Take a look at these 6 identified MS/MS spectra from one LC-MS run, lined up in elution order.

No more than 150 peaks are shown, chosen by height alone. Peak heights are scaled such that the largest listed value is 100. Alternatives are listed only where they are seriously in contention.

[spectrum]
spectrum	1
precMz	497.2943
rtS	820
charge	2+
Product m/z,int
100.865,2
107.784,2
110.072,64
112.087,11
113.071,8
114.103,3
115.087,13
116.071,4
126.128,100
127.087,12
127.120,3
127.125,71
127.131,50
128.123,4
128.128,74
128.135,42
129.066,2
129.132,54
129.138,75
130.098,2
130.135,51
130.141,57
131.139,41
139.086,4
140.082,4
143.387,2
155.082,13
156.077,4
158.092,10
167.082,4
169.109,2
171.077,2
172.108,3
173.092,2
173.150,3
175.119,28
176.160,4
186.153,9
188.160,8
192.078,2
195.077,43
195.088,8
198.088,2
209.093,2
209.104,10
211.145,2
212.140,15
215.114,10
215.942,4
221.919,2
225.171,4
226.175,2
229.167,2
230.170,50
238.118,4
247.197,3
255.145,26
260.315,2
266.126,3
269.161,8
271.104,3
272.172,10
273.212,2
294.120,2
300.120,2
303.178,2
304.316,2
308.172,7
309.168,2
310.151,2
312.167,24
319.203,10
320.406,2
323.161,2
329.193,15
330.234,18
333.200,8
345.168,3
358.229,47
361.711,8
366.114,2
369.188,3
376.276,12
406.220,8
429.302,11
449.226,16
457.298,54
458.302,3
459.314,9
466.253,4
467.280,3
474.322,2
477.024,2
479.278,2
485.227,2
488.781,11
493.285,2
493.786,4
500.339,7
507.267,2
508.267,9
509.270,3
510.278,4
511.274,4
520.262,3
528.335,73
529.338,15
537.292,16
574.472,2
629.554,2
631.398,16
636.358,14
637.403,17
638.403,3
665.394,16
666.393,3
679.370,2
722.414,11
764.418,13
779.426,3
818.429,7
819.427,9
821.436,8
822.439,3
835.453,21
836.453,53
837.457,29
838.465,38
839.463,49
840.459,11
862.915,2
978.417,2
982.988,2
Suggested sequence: (tmt)-QVAHGPR [very high, 99%]
Calculated monoisotopic mass: 992.5719 Da
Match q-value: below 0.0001
Precursor neutral mass: 992.574 Da
Ions assigned: 175.119: y(1) | 272.172: y(2) | 329.193: y(3) | 466.253: y(4) | 537.292: y(5) | 636.358: y(6) | 358.229: b(1) | 457.298: b(2) | 528.335: b(3) | 665.394: b(4) | 333.200: b(4)++ | 722.414: b(5) | 361.711: b(5)++ | 158.092: y(1)-NH3 | 255.145: y(2)-NH3 | 312.167: y(3)-NH3 | 449.226: y(4)-NH3 | 520.262: y(5)-NH3 | 330.234: a(1) | 429.302: a(2) | 500.339: a(3) | 637.403: a(4) | 488.781: parent-NH3++ | 127.087: internal-GP-CO | 155.082: internal-GP | 195.088: internal-HG | 209.104: internal-AH | 266.126: internal-AHG | 308.172: internal-VAH | 110.072: imm H | 112.087: imm R-NH3 | 230.170: tag ion | 126.128: reporter | 127.120: reporter | 127.125: reporter | 127.131: reporter | 128.123: reporter | 128.128: reporter | 128.135: reporter | 129.132: reporter | 129.138: reporter | 130.135: reporter | 130.141: reporter | 131.139: reporter | 458.302: b(2) iso1 | 529.338: b(3) iso1 | 638.403: a(4) iso1 | 666.393: b(4) iso1

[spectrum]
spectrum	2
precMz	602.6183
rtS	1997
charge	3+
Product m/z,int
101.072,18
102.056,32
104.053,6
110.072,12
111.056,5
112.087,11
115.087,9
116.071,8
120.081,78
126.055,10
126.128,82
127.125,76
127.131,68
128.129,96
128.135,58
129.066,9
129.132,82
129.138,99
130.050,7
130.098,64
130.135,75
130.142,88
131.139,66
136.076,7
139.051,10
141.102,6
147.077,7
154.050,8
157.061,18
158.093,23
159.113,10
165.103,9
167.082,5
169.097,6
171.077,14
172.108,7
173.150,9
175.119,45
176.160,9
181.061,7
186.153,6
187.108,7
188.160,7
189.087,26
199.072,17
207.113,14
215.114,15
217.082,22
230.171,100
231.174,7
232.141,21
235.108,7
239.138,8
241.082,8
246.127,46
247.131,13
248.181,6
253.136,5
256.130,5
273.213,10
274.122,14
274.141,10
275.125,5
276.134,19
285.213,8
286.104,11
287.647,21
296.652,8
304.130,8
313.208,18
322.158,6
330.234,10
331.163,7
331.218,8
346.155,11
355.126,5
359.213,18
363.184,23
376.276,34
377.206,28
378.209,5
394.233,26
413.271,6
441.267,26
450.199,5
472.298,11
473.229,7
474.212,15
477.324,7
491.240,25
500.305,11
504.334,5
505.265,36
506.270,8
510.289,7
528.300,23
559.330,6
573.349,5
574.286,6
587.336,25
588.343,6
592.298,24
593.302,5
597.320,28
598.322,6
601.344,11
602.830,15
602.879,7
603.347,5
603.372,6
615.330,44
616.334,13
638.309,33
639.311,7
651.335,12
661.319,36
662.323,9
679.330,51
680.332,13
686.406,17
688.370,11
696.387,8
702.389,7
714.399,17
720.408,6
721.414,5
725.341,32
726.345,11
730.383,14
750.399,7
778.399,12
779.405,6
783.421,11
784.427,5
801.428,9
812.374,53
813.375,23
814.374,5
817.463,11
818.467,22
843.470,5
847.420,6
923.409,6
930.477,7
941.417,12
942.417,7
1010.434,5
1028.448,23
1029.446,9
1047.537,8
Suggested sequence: (tmt)-M(ox)QSSVSESSFQMGR [very high, 99%]
Calculated monoisotopic mass: 1804.8287 Da
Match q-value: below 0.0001
Organism: Mus musculus
Precursor neutral mass: 1804.833 Da
Ions assigned: 175.119: y(1) | 232.141: y(2) | 363.184: y(3) | 491.240: y(4) | 638.309: y(5) | 725.341: y(6) | 812.374: y(7) | 941.417: y(8) | 1028.448: y(9) | 377.206: b(1) | 505.265: b(2) | 592.298: b(3) | 679.330: b(4) | 778.399: b(5) | 158.093: y(1)-NH3 | 215.114: y(2)-NH3 | 346.155: y(3)-NH3 | 473.229: y(4)-H2O | 474.212: y(4)-NH3 | 923.409: y(8)-H2O | 1010.434: y(9)-H2O | 441.267: b(2)-CH4SO | 528.300: b(3)-CH4SO | 574.286: b(3)-H2O | 615.330: b(4)-CH4SO | 661.319: b(4)-H2O | 714.399: b(5)-CH4SO | 801.428: b(6)-CH4SO | 847.420: b(6)-H2O | 930.477: b(7)-CH4SO | 651.335: a(4) | 750.399: a(5) | 256.130: internal-SSV-H2O | 274.141: internal-SSV | 450.199: internal-SSFQ | 101.072: imm Q | 102.056: imm E | 104.053: imm M | 112.087: imm R-NH3 | 120.081: imm F | 230.171: tag ion | 126.128: reporter | 127.125: reporter | 127.131: reporter | 128.129: reporter | 128.135: reporter | 129.132: reporter | 129.138: reporter | 130.135: reporter | 130.142: reporter | 131.139: reporter | 231.174: tag ion iso1 | 378.209: b(1) iso1 | 506.270: b(2) iso1 | 593.302: b(3) iso1 | 616.334: b(4)-CH4SO iso1 | 639.311: y(5) iso1 | 662.323: b(4)-H2O iso1 | 680.332: b(4) iso1 | 726.345: y(6) iso1 | 779.405: b(5) iso1 | 813.375: y(7) iso1 | 814.374: y(7) iso2 | 942.417: y(8) iso1 | 1029.446: y(9) iso1

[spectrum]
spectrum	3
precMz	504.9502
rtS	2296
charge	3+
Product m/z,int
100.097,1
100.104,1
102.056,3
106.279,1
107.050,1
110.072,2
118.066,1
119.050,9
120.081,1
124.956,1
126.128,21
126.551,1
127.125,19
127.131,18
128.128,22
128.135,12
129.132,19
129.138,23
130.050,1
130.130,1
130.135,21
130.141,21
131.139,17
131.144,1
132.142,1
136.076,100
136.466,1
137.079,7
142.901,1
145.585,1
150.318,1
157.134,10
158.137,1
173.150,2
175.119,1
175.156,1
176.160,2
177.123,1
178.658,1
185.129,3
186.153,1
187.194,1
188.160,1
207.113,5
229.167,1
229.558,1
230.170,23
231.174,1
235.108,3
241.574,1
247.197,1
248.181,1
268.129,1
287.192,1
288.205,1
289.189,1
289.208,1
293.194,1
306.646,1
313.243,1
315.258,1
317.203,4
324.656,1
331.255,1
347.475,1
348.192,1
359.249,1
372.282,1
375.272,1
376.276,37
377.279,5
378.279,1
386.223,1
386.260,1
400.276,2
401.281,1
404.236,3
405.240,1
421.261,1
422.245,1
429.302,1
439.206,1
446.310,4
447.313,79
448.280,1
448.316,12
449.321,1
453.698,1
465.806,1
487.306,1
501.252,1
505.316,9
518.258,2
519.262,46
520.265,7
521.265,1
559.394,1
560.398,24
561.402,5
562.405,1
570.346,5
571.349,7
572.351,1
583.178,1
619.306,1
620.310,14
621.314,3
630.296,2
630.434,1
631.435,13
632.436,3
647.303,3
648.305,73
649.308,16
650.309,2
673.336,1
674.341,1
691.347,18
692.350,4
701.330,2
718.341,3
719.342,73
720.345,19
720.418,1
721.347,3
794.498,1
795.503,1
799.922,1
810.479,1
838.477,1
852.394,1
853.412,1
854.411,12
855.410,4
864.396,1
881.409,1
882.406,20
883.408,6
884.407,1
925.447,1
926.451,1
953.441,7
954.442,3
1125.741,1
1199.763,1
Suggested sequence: (tmt)-SSDEAYAIAK(tmt) [very high, 99%]
Calculated monoisotopic mass: 1511.8237 Da
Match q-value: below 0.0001
Organism: Mus musculus
Precursor neutral mass: 1511.829 Da
Ions assigned: 376.276: y(1) | 447.313: y(2) | 560.398: y(3) | 631.435: y(4) | 794.498: y(5) | 317.203: b(1) | 404.236: b(2) | 519.262: b(3) | 648.305: b(4) | 719.342: b(5) | 882.406: b(6) | 953.441: b(7) | 359.249: y(1)-NH3 | 429.302: y(2)-H2O | 386.223: b(2)-H2O | 501.252: b(3)-H2O | 630.296: b(4)-H2O | 701.330: b(5)-H2O | 864.396: b(6)-H2O | 289.208: a(1) | 620.310: a(4) | 691.347: a(5) | 854.411: a(6) | 925.447: a(7) | 157.134: internal-AI-CO | 185.129: internal-AI | 207.113: internal-AY-CO | 235.108: internal-AY | 348.192: internal-YAI | 102.056: imm E | 136.076: imm Y | 230.170: tag ion | 126.128: reporter | 127.125: reporter | 127.131: reporter | 128.128: reporter | 128.135: reporter | 129.132: reporter | 129.138: reporter | 130.130: reporter | 130.135: reporter | 130.141: reporter | 131.139: reporter | 131.144: reporter | 132.142: reporter iso1 | 137.079: imm Y iso1 | 158.137: internal-AI-CO iso1 | 231.174: tag ion iso1 | 377.279: y(1) iso1 | 378.279: y(1) iso2 | 405.240: b(2) iso1 | 448.316: y(2) iso1 | 449.321: y(2) iso2 | 520.265: b(3) iso1 | 521.265: b(3) iso2 | 561.402: y(3) iso1 | 562.405: y(3) iso2 | 621.314: a(4) iso1 | 632.436: y(4) iso1 | 649.308: b(4) iso1 | 650.309: b(4) iso2 | 692.350: a(5) iso1 | 720.345: b(5) iso1 | 721.347: b(5) iso2 | 795.503: y(5) iso1 | 855.410: a(6) iso1 | 883.408: b(6) iso1 | 884.407: b(6) iso2 | 926.451: a(7) iso1 | 954.442: b(7) iso1

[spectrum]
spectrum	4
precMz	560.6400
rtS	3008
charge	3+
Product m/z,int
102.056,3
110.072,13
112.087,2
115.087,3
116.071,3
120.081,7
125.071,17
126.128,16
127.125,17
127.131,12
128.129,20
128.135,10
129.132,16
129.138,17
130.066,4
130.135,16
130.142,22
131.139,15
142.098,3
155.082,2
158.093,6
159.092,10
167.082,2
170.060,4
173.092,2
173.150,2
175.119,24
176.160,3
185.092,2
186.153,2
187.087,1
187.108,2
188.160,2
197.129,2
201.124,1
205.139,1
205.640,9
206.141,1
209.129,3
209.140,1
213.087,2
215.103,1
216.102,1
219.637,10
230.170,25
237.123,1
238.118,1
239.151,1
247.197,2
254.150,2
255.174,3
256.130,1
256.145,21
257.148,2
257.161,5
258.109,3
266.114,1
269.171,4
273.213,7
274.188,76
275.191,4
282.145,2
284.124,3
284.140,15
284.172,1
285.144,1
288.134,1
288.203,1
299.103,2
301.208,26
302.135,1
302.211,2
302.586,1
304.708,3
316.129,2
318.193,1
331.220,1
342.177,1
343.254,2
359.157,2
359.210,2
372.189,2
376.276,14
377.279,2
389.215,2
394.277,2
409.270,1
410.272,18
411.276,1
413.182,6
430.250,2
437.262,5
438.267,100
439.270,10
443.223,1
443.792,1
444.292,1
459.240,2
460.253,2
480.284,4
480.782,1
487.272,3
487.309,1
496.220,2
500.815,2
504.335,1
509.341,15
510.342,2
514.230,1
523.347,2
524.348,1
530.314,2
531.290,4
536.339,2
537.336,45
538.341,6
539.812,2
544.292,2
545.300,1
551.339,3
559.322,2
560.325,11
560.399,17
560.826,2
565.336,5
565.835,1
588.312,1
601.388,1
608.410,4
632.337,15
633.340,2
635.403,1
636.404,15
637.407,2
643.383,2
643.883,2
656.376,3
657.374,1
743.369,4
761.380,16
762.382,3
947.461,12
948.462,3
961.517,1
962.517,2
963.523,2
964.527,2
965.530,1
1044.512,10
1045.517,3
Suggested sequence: (tmt)-AHVVPWETAADVR [high, 90%]
Calculated monoisotopic mass: 1678.8994 Da
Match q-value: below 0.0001
Organism: Mus musculus
Precursor neutral mass: 1678.898 Da
Ions assigned: 175.119: y(1) | 274.188: y(2) | 389.215: y(3) | 460.253: y(4) | 531.290: y(5) | 632.337: y(6) | 761.380: y(7) | 947.461: y(8) | 1044.512: y(9) | 301.208: b(1) | 438.267: b(2) | 219.637: b(2)++ | 537.336: b(3) | 269.171: b(3)++ | 636.404: b(4) | 158.093: y(1)-NH3 | 257.161: y(2)-NH3 | 372.189: y(3)-NH3 | 443.223: y(4)-NH3 | 743.369: y(7)-H2O | 273.213: a(1) | 410.272: a(2) | 509.341: a(3) | 608.410: a(4) | 155.082: internal-TA-H2O | 173.092: internal-TA | 187.108: internal-DV-CO | 197.129: internal-VP | 215.103: internal-DV | 256.145: internal-PW-CO | 258.109: internal-AAD | 284.124: internal-ETA-H2O | 284.140: internal-PW | 288.134: internal-WE-CO | 302.135: internal-ETA | 316.129: internal-WE | 359.157: internal-TAAD | 413.182: internal-PWE | 514.230: internal-PWET | 102.056: imm E | 110.072: imm H | 112.087: imm R-NH3 | 159.092: imm W | 230.170: tag ion | 126.128: reporter | 127.125: reporter | 127.131: reporter | 128.129: reporter | 128.135: reporter | 129.132: reporter | 129.138: reporter | 130.135: reporter | 130.142: reporter | 131.139: reporter | 257.148: internal-PW-CO iso1 | 275.191: y(2) iso1 | 285.144: internal-PW iso1 | 302.211: b(1) iso1 | 411.276: a(2) iso1 | 439.270: b(2) iso1 | 510.342: a(3) iso1 | 538.341: b(3) iso1 | 633.340: y(6) iso1 | 637.407: b(4) iso1 | 762.382: y(7) iso1 | 948.462: y(8) iso1 | 1045.517: y(9) iso1

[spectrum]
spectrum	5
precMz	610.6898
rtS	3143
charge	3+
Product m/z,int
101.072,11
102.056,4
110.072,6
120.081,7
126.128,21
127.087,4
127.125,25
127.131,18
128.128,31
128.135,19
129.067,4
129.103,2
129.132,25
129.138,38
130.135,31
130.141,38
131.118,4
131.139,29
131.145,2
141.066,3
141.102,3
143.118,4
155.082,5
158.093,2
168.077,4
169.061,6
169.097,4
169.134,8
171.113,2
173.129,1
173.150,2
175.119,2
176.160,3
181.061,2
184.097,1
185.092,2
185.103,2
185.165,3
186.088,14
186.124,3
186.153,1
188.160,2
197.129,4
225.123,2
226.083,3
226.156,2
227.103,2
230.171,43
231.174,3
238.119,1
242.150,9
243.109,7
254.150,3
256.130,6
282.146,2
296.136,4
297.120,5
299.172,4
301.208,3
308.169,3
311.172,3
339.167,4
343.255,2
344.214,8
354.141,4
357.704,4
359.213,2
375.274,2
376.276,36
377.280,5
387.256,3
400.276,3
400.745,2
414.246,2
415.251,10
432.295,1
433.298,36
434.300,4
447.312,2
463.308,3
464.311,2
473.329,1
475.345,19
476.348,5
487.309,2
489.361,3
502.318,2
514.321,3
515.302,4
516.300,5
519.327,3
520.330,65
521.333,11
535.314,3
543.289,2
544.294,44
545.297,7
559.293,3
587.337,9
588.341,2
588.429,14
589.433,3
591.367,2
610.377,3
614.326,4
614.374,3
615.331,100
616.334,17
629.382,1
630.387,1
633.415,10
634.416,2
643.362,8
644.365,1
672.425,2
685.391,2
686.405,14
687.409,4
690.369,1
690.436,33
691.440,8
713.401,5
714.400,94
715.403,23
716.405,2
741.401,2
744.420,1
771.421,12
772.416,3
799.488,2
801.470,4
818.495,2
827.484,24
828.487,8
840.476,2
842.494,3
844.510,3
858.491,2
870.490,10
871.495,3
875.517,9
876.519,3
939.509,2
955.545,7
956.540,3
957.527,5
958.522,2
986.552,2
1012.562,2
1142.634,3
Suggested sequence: (tmt)-NAEAVLQGQGLSGK(tmt) [very high, 99%]
Calculated monoisotopic mass: 1829.0413 Da
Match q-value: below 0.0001
Organism: Mus musculus
Precursor neutral mass: 1829.048 Da
Ions assigned: 376.276: y(1) | 433.298: y(2) | 520.330: y(3) | 633.415: y(4) | 690.436: y(5) | 818.495: y(6) | 875.517: y(7) | 344.214: b(1) | 415.251: b(2) | 544.294: b(3) | 615.331: b(4) | 714.400: b(5) | 827.484: b(6) | 955.545: b(7) | 1012.562: b(8) | 502.318: y(3)-H2O | 672.425: y(5)-H2O | 801.470: y(6)-NH3 | 400.745: y(6)-H2O++ | 858.491: y(7)-NH3 | 986.552: y(8)-NH3 | 387.256: a(2) | 516.300: a(3) | 587.337: a(4) | 686.405: a(5) | 799.488: a(6) | 143.118: internal-AV-CO | 158.093: internal-QG-CO | 171.113: internal-AV | 186.088: internal-QG | 242.150: internal-LQ | 243.109: internal-GQG | 299.172: internal-LQG | 101.072: imm Q | 102.056: imm E | 230.171: tag ion | 126.128: reporter | 127.125: reporter | 127.131: reporter | 128.128: reporter | 128.135: reporter | 129.132: reporter | 129.138: reporter | 130.135: reporter | 130.141: reporter | 131.139: reporter | 131.145: reporter | 231.174: tag ion iso1 | 377.280: y(1) iso1 | 434.300: y(2) iso1 | 521.333: y(3) iso1 | 545.297: b(3) iso1 | 588.341: a(4) iso1 | 616.334: b(4) iso1 | 634.416: y(4) iso1 | 687.409: a(5) iso1 | 691.440: y(5) iso1 | 715.403: b(5) iso1 | 716.405: b(5) iso2 | 828.487: b(6) iso1 | 876.519: y(7) iso1 | 956.540: b(7) iso1

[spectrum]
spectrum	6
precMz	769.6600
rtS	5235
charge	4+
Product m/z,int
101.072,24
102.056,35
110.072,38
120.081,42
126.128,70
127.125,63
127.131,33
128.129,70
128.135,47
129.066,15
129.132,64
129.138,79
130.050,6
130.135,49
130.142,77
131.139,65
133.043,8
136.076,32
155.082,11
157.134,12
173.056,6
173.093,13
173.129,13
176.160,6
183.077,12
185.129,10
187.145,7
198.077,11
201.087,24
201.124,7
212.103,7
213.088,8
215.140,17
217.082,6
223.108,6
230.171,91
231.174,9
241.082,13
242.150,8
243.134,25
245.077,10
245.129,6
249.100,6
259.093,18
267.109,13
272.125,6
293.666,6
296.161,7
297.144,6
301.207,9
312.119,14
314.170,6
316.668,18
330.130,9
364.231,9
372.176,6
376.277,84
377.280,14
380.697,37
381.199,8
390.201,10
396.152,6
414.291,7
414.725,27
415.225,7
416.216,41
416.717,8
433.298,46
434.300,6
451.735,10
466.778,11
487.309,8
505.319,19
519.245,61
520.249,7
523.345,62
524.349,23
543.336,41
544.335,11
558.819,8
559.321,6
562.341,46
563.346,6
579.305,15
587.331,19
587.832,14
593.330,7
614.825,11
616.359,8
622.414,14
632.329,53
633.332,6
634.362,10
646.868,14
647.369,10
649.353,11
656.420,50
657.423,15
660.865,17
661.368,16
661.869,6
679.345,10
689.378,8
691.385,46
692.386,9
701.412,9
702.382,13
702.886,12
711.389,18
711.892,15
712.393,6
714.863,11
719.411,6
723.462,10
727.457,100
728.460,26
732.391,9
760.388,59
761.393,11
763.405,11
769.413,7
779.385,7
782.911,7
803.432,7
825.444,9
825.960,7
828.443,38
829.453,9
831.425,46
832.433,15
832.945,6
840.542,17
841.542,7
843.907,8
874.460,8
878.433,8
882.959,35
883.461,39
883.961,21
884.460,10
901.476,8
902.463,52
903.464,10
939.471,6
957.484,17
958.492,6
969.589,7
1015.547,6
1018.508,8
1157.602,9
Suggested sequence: (tmt)-ALELAIEAGAEDVK(tmt)EAEDEEEK(tmt) [very high, 99%]
Calculated monoisotopic mass: 3074.6116 Da
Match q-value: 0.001
Organism: Mus musculus
Precursor neutral mass: 3074.611 Da
Ions assigned: 376.277: y(1) | 505.319: y(2) | 634.362: y(3) | 763.405: y(4) | 878.433: y(5) | 782.911: y(9)++ | 1018.508: y(14)++ | 679.345: y(14)+++ | 301.207: b(1) | 414.291: b(2) | 543.336: b(3) | 656.420: b(4) | 727.457: b(5) | 840.542: b(6) | 969.589: b(7) | 487.309: y(2)-H2O | 296.161: internal-ELA-H2O | 312.119: internal-EAE-H2O | 314.170: internal-ELA | 330.130: internal-EAE | 102.056: imm E | 230.171: tag ion | 126.128: reporter | 127.125: reporter | 127.131: reporter | 128.129: reporter | 128.135: reporter | 129.132: reporter | 129.138: reporter | 130.135: reporter | 130.142: reporter | 131.139: reporter | 231.174: tag ion iso1 | 377.280: y(1) iso1 | 544.335: b(3) iso1 | 657.423: b(4) iso1 | 728.460: b(5) iso1 | 841.542: b(6) iso1

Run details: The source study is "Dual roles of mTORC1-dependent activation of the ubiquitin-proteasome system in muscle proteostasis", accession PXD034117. Biological source: Mus musculus. Experimental condition: material: skeletal muscle. Protease for the digest: trypsin. The instrument was Q Exactive HF.